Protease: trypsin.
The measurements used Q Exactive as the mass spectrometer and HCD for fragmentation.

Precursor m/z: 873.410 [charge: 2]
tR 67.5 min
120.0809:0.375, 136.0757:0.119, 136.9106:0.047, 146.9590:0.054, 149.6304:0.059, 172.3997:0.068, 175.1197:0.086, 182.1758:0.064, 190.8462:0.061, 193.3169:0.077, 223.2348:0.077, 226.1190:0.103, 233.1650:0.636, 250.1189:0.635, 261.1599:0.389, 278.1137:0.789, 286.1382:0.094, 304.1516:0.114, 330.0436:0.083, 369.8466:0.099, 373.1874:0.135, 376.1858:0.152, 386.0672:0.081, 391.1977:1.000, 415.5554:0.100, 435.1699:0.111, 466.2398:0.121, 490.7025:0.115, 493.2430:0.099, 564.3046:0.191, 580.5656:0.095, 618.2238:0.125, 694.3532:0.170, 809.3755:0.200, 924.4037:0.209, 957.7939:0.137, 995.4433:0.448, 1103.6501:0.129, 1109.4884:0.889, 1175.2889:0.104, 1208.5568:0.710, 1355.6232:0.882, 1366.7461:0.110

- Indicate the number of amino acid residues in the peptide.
  Peptide length = 14 residues.

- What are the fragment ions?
  b3 391.1977; y9 1109.4884; y11 1355.6232; b2 278.1137; y10 1208.5568; int LF-CO 233.1650; a2 250.1189; y8 995.4433; int LF 261.1599; imm F 120.0809; y7 924.4037; y6 809.3755; y5 694.3532; b3-H2O 373.1874; y3 466.2398; imm Y 136.0757; y1 175.1197

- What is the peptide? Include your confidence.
  NYLFVNADDEVYQR, 99%

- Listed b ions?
  b2 and b3.